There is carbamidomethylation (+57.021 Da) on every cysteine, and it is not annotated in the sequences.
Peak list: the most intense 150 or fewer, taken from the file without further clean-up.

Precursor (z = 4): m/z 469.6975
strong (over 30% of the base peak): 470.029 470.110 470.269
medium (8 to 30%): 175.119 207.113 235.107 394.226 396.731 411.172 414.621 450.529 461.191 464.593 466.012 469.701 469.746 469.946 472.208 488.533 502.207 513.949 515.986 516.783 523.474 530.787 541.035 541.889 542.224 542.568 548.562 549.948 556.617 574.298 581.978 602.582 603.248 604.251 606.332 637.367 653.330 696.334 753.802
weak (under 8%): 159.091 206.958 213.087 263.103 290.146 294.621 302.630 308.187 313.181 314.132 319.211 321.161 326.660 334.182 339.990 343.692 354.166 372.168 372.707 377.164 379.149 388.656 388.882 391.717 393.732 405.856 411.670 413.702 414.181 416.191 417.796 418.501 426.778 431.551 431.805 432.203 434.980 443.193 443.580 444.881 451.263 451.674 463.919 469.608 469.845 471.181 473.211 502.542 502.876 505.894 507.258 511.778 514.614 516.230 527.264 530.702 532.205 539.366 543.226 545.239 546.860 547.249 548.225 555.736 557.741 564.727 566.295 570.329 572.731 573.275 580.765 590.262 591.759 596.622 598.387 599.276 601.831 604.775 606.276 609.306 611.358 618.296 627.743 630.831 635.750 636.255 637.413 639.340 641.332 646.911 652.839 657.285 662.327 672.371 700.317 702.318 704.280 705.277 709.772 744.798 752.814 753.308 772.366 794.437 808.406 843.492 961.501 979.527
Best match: AYHPHCFTCVMCHR, probability 99%
Molecular formula: C79H114N26O20S4
Error: +1.2 ppm
Protein: Lipoma-preferred partner (LPP, Q93052)
Protein positions: 494-507
Measured neutral mass: 1874.761 Da
Residues the ladder does not order: A1-Y2, F7-C9, C12-H13
Ions assigned: 175.119 = y1, 472.208 = y3, 603.248 = y4, 702.318 = y5, 555.736 = y8^2+, 635.750 = y9^2+, 704.280 = y10^2+, 502.207 = y11^3+, 411.172 = y12^4+, 235.107 = b2, 372.168 = b3, 606.276 = b5, 207.113 = a2, 473.211 = y3 isotope, 502.542 = y11^3+ isotope, 502.876 = y11^3+ 2nd isotope, 604.251 = y4 isotope, 636.255 = y9^2+ isotope

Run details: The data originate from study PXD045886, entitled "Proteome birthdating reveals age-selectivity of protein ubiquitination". The sample is from Homo sapiens. Sample conditions: treatment: vehicle (DMSO). The protease here was trypsin. Mass spectrometer: Orbitrap Fusion Lumos. Fragmentation method: HCD.